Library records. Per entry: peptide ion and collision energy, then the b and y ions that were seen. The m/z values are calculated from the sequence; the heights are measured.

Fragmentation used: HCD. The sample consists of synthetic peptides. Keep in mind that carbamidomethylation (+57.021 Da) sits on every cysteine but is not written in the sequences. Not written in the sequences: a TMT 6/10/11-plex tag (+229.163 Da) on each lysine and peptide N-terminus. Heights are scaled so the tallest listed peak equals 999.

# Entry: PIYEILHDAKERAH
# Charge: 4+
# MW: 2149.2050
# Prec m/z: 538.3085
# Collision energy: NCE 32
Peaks
* 156.077 → 310 y1+
* 352.531 → 80 y7+++
* 398.218 → 350 y8+++
* 435.912 → 180 y9+++
* 440.307 → 170 b2+
* 470.780 → 240 y6++
* 473.607 → 120 y10+++
* 528.293 → 719 y7++
* 548.324 → 60 b7++
* 596.823 → 999 y8++
* 603.370 → 170 b3+
* 605.837 → 70 b8++
* 642.040 → 30 b12+++
* 653.365 → 480 y9++
* 665.719 → 120 b13+++
* 709.907 → 120 y10++
* 732.413 → 500 b4+
* 774.428 → 70 y11++
* 845.497 → 320 b5+
* 855.960 → 30 y12++
* 958.581 → 170 b6+

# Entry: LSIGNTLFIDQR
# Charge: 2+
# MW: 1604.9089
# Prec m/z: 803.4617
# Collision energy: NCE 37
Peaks
* 175.119 → 120 y1+
* 303.178 → 999 y2+
* 343.254 → 170 b1+
* 418.204 → 30 y3+
* 430.286 → 170 b2+
* 531.289 → 10 y4+
* 543.370 → 60 b3+
* 600.392 → 40 b4+
* 678.357 → 20 y5+
* 714.435 → 60 b5+
* 791.441 → 10 y6+
* 815.482 → 90 b6+
* 892.489 → 10 y7+
* 928.567 → 70 b7+
* 1063.553 → 40 y9+
* 1075.635 → 50 b8+
* 1176.637 → 20 y10+
* 1188.719 → 10 b9+
* 1263.669 → 60 y11+
* 1303.746 → 70 b10+
* 1431.804 → 10 b11+

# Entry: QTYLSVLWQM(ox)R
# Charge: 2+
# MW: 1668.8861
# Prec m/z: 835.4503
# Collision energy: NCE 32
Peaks
* 175.119 → 400 y1+
* 358.229 → 999 b1+
* 459.276 → 400 b2+
* 622.340 → 400 b3+
* 735.424 → 400 b4+
* 822.456 → 200 b5+
* 921.524 → 400 b6+
* 1034.608 → 599 b7+

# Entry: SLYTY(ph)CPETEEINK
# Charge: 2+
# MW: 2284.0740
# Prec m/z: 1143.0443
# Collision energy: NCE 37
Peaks
* 317.202 → 999 b1+
* 376.276 → 879 y1+
* 430.286 → 969 b2+
* 490.319 → 699 y2+
* 593.350 → 699 b3+
* 603.403 → 380 y3+
* 694.397 → 430 b4+
* 732.445 → 310 y4+
* 861.488 → 180 y5+
* 937.427 → 160 b5+
* 962.536 → 330 y6+
* 1097.458 → 200 b6+
* 1188.631 → 410 y8+
* 1348.662 → 140 y9+

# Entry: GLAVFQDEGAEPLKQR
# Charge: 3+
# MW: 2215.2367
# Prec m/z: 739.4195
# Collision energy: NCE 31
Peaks
* 175.119 → 200 y1+
* 287.192 → 120 b1+
* 303.178 → 70 y2+
* 400.276 → 210 b2+
* 435.790 → 999 y5++
* 471.313 → 410 b3+
* 500.311 → 110 y6++
* 535.830 → 60 y7++
* 564.340 → 490 y8++
* 570.381 → 809 b4+
* 628.862 → 999 y9++
* 660.435 → 30 y3+
* 686.375 → 80 y10++
* 717.450 → 340 b5+
* 750.404 → 60 y11++
* 823.939 → 120 y12++
* 845.508 → 140 b6+
* 870.572 → 320 y5+
* 873.473 → 120 y13++
* 908.991 → 140 y14++
* 957.540 → 60 b14++
* 960.535 → 320 b7+
* 999.615 → 60 y6+
* 1021.570 → 120 b15++
* 1070.652 → 30 y7+
* 1089.578 → 80 b8+
* 1127.673 → 60 y8+
* 1217.636 → 30 b10+
* 1256.716 → 30 y9+
* 1346.679 → 40 b11+

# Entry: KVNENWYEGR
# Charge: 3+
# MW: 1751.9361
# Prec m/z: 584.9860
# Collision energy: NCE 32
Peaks
* 175.119 → 166 y1+
* 232.140 → 833 y2+
* 294.218 → 166 b1++
* 400.773 → 166 b3++
* 465.295 → 333 b4++
* 522.316 → 666 b5++
* 615.356 → 666 b6++
* 696.887 → 333 b7++
* 761.409 → 999 b8++
* 789.919 → 333 b9++
* 824.369 → 166 y6+

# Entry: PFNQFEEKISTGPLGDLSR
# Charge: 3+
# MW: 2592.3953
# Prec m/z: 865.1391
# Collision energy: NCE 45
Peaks
* 175.119 → 999 y1+
* 262.151 → 200 y2+
* 375.235 → 959 y3+
* 474.291 → 260 b2+
* 490.262 → 70 y4+
* 547.283 → 140 y5+
* 588.334 → 330 b3+
* 716.393 → 350 b4+
* 739.906 → 140 b8++
* 757.420 → 180 y7+
* 796.448 → 100 b9++
* 814.442 → 230 y8+
* 863.461 → 170 b5+
* 915.489 → 150 y9+
* 918.998 → 50 b12++
* 992.504 → 180 b6+
* 1002.521 → 280 y10+
* 1003.541 → 150 y16++
* 1115.605 → 140 y11+
* 1121.547 → 220 b7+

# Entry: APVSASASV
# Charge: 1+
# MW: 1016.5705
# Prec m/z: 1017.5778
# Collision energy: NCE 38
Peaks
* 205.118 → 40 y2+
* 276.155 → 10 y3+
* 301.207 → 999 b1+
* 398.260 → 230 b2+
* 497.328 → 260 b3+
* 584.361 → 330 b4+
* 655.398 → 180 b5+
* 717.378 → 40 y8+
* 742.430 → 190 b6+
* 813.467 → 70 b7+
* 900.499 → 30 b8+

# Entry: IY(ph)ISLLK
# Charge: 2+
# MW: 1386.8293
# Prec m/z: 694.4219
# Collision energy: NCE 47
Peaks
* 343.254 → 999 b1+
* 376.276 → 869 y1+
* 489.360 → 400 y2+
* 586.284 → 659 b2+
* 602.444 → 150 y3+
* 689.476 → 270 y4+
* 699.368 → 210 b3+
* 786.400 → 190 b4+
* 802.560 → 90 y5+
* 899.484 → 70 b5+
* 1012.568 → 30 b6+
* 1045.590 → 30 y6+

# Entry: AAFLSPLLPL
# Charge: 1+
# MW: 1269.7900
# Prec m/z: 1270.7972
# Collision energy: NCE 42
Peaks
* 229.155 → 110 y2+
* 301.207 → 559 b1+
* 372.244 → 999 b2+
* 519.313 → 929 b3+
* 632.397 → 320 b4+
* 719.429 → 230 b5+
* 816.482 → 20 b6+
* 929.566 → 10 b7+